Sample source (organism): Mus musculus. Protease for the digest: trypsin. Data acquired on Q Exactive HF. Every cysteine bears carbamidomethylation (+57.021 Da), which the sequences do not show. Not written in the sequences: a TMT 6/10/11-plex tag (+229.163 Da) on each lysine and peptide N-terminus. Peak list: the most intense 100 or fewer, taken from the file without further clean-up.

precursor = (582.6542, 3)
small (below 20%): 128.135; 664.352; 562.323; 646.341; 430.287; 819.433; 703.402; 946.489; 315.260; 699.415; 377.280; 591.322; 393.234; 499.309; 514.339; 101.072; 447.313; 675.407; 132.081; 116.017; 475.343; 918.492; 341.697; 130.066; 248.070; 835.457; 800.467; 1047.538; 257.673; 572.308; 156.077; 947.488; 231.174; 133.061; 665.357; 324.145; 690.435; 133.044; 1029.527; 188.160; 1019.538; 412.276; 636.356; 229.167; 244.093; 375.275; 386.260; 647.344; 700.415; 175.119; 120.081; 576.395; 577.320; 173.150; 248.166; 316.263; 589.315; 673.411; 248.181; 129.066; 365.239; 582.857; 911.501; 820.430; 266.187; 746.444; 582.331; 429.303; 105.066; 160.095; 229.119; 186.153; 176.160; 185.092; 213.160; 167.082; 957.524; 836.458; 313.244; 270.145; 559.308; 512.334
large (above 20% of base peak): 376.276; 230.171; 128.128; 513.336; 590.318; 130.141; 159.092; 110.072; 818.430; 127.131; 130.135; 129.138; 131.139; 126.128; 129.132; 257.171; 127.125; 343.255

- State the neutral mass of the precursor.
  Neutral mass: 1744.941 Da; formula: (m/z − 1.00728) × 3.

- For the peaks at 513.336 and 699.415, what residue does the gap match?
  The observed gap, 186.079, agrees with the residue mass of tryptophan (W), 186.079.

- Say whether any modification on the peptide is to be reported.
  No modification to report.

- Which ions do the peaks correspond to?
  376.276 = y1 +K, 513.336 = y2 +H, 257.171 = y2^2, 699.415 = y3 +W, 800.467 = y4 +T, 343.255 = b1 +I, 430.287 = b2 +S, 590.318 = b3 +C, 703.402 = b4 +I, 818.430 = b5 +D, 946.489 = b6 +Q, 1047.538 = b7 +T, 341.697 = y3-NH3^2, 911.501 = y5-NH3, 412.276 = b2-H2O, 572.308 = b3-H2O, 1029.527 = b7-H2O, 315.260 = a1, 562.323 = a3, 675.407 = a4, 918.492 = a6, 1019.538 = a7, 229.119 = internal ID, 244.093 = internal DQ, 248.070 = internal SC, 324.145 = internal WH, 101.072 = imm. Q, 110.072 = imm. H, 133.044 = imm. C(cam), 159.092 = imm. W, 230.171 = cleaved tag, 126.128 = reporter, 127.125 = reporter, 127.131 = reporter, 128.128 = reporter, 128.135 = reporter, 129.132 = reporter, 129.138 = reporter, 130.135 = reporter, 130.141 = reporter, 131.139 = reporter, 160.095 = imm. W iso1, 231.174 = cleaved tag iso1, 257.673 = y2^2 iso1, 316.263 = a1 iso1, 377.280 = y1 iso1, 514.339 = y2 iso1, 591.322 = b3 iso1, 700.415 = y3 iso1, 819.433 = b5 iso1, 820.430 = b5 iso2, 947.488 = b6 iso1

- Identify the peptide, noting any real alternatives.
  ISCIDQTWHK
Probability: 99%
Alternatives: none

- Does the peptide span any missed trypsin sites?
  Count: 0.

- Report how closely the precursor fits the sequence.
  +4.1 ppm, based on a calculated m/z of 582.6518.